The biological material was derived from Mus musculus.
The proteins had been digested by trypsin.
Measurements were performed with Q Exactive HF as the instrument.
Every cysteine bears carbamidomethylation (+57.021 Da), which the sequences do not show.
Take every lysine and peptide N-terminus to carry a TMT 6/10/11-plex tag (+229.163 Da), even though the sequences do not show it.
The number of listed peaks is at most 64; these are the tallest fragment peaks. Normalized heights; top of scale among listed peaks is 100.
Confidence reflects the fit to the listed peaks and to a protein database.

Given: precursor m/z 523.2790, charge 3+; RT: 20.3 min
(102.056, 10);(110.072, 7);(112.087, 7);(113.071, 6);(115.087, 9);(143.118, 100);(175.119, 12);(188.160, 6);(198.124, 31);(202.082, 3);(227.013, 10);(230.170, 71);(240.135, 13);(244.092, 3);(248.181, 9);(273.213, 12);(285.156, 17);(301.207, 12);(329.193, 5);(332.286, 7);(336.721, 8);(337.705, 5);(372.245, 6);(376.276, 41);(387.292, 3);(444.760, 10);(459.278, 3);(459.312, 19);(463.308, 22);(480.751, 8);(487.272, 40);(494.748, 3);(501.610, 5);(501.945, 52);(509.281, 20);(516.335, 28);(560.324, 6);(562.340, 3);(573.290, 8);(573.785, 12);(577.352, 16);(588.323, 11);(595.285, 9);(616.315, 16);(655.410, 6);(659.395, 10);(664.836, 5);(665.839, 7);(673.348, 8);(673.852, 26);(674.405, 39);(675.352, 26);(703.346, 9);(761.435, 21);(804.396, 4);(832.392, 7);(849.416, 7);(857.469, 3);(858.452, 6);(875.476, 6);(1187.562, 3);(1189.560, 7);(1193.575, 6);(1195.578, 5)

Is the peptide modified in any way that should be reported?
Yes, this peptide has oxidation on M9.

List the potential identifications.
AADESERGM[Oxidation]K (99%)

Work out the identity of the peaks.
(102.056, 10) imm. E;(110.072, 7) ?;(112.087, 7) imm. R-NH3;(113.071, 6) ?;(115.087, 9) ?;(143.118, 100) ?;(175.119, 12) ?;(188.160, 6) ?;(198.124, 31) ?;(202.082, 3) ?;(227.013, 10) ?;(230.170, 71) whole tag;(240.135, 13) ?;(244.092, 3) ?;(248.181, 9) ?;(273.213, 12) a1;(285.156, 17) ?;(301.207, 12) b1;(329.193, 5) ?;(332.286, 7) ?;(336.721, 8) ?;(337.705, 5) ?;(372.245, 6) b2;(376.276, 41) y1;(387.292, 3) ?;(444.760, 10) ?;(459.278, 3) a3;(459.312, 19) y2-CH4SO;(463.308, 22) ?;(480.751, 8) ?;(487.272, 40) b3;(494.748, 3) b7++;(501.610, 5) ?;(501.945, 52) precursor-CH4SO+++;(509.281, 20) ?;(516.335, 28) y3-CH4SO;(560.324, 6) ?;(562.340, 3) ?;(573.290, 8) ?;(573.785, 12) ?;(577.352, 16) ?;(588.323, 11) a4;(595.285, 9) ?;(616.315, 16) b4;(655.410, 6) ?;(659.395, 10) ?;(664.836, 5) ?;(665.839, 7) ?;(673.348, 8) ?;(673.852, 26) ?;(674.405, 39) ?;(675.352, 26) a5;(703.346, 9) b5;(761.435, 21) ?;(804.396, 4) a6;(832.392, 7) b6;(849.416, 7) ?;(857.469, 3) ?;(858.452, 6) ?;(875.476, 6) ?;(1187.562, 3) ?;(1189.560, 7) ?;(1193.575, 6) ?;(1195.578, 5) ?